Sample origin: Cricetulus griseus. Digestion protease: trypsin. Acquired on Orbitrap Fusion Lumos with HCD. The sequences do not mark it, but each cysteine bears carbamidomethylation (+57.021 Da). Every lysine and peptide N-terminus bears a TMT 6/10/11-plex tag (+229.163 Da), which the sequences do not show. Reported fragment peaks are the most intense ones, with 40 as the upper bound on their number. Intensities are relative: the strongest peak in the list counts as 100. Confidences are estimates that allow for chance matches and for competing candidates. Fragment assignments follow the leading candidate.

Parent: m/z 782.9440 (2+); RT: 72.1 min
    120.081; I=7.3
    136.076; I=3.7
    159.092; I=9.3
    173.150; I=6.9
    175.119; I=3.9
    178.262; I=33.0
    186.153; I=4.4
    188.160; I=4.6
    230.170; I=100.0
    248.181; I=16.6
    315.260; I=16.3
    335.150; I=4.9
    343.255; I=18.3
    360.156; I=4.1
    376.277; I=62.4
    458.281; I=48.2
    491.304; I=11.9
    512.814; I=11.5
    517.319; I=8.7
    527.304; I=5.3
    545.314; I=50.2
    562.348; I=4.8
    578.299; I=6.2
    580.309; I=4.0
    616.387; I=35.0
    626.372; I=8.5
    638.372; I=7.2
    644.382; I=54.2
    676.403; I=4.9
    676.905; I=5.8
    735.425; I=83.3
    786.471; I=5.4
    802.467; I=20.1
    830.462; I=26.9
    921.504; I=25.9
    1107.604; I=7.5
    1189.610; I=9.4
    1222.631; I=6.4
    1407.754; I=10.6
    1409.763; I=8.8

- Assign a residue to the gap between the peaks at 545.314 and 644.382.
  Gap: 99.068 | Match: valine (V) | Residue mass: 99.068

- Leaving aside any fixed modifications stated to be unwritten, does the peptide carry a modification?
  No, none.

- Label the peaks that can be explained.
  120.081 → imm(F)
159.092 → imm(W)
230.170 → whole tag
315.260 → a1
343.255 → b1
360.156 → PFD internal
376.277 → y1
458.281 → b2
491.304 → y2
517.319 → a3
527.304 → b3-H2O
545.314 → b3
616.387 → a4
626.372 → b4-H2O
638.372 → y3
644.382 → b4
735.425 → y4
802.467 → a5
830.462 → b5
921.504 → y5
1107.604 → y7
1189.610 → b8
1222.631 → y8

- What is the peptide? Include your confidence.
  IDSVWPFDK
How sure: very strong, 99%

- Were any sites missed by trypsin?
  None.

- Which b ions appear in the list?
  b1, b2, b3, b4, b5 and b8.